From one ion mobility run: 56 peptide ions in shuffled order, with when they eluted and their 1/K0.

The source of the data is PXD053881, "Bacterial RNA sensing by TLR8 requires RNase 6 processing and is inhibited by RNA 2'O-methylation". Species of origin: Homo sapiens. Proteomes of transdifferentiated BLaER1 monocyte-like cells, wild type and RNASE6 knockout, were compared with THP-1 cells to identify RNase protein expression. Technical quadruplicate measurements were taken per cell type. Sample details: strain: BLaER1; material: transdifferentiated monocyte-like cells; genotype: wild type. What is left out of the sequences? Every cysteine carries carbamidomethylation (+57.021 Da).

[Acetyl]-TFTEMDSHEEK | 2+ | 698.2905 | 23.6 min | 0.981
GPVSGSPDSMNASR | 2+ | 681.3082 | 13.8 min | 0.913
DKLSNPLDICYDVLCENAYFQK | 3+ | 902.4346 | 85.1 min | 0.997
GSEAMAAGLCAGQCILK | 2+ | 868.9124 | 62.5 min | 1.068
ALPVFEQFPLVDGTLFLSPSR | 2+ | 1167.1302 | 95.1 min | 1.269
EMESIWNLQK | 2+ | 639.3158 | 61.4 min | 0.927
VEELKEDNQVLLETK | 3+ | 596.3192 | 39.6 min | 0.834
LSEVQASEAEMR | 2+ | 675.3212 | 26.4 min | 0.943
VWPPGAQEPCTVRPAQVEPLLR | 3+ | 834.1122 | 67.5 min | 0.993
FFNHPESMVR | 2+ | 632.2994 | 30.3 min | 0.925
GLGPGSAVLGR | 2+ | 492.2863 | 35.9 min | 0.837
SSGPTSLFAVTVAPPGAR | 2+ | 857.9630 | 72.9 min | 1.051
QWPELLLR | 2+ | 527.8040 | 73.9 min | 0.887
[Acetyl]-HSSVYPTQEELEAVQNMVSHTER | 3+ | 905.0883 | 79.9 min | 1.090
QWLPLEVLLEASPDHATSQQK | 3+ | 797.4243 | 87.9 min | 1.049
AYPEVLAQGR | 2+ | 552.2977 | 32.8 min | 0.875
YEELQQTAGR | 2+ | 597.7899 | 13.6 min | 0.879
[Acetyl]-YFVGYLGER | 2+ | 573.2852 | 80.5 min | 0.892
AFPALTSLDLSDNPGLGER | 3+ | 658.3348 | 82.0 min | 0.881
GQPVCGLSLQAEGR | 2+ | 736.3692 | 39.3 min | 0.988
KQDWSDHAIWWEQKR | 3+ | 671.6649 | 43.3 min | 0.904
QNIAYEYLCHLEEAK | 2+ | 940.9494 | 72.7 min | 1.163
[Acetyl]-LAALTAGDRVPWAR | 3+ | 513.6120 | 43.3 min | 0.786
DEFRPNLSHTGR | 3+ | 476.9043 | 16.5 min | 0.761
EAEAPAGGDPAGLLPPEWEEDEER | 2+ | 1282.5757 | 75.1 min | 1.243
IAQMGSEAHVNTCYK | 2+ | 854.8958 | 21.2 min | 1.102
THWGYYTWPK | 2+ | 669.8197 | 49.5 min | 0.956
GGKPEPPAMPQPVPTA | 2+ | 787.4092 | 45.0 min | 1.008
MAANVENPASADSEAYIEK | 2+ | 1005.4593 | 45.4 min | 1.152
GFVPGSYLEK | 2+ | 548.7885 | 48.5 min | 0.881
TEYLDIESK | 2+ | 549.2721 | 35.7 min | 0.892
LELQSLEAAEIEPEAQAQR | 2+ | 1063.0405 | 70.1 min | 1.166
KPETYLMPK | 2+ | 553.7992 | 18.0 min | 0.875
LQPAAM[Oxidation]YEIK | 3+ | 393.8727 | 42.0 min | 0.742
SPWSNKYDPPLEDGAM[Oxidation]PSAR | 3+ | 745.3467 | 46.4 min | 0.854
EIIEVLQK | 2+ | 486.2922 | 43.9 min | 0.819
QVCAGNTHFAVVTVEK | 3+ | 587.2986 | 36.7 min | 0.887
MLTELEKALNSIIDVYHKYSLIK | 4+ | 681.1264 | 93.7 min | 0.924
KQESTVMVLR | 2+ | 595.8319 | 18.1 min | 0.908
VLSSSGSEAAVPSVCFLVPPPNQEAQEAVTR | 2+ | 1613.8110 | 79.6 min | 1.476
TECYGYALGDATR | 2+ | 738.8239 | 37.9 min | 0.981
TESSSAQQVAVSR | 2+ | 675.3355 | 9.8 min | 0.926
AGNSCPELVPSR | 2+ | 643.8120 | 22.8 min | 0.913
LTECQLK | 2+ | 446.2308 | 10.4 min | 0.783
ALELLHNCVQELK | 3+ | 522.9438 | 53.6 min | 0.745
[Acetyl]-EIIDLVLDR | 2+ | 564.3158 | 87.3 min | 0.892
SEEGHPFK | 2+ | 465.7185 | 4.3 min | 0.779
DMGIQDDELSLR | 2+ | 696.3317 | 61.7 min | 0.970
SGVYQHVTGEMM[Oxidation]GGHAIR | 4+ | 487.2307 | 28.1 min | 0.826
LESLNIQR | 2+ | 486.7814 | 28.7 min | 0.832
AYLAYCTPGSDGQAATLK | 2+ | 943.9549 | 48.5 min | 1.133
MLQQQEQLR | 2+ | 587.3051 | 16.2 min | 0.881
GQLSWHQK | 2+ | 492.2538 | 9.6 min | 0.838
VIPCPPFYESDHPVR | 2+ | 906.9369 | 51.3 min | 1.084
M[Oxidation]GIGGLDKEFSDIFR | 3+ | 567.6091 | 78.5 min | 0.819
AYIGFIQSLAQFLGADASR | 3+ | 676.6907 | 95.2 min | 0.933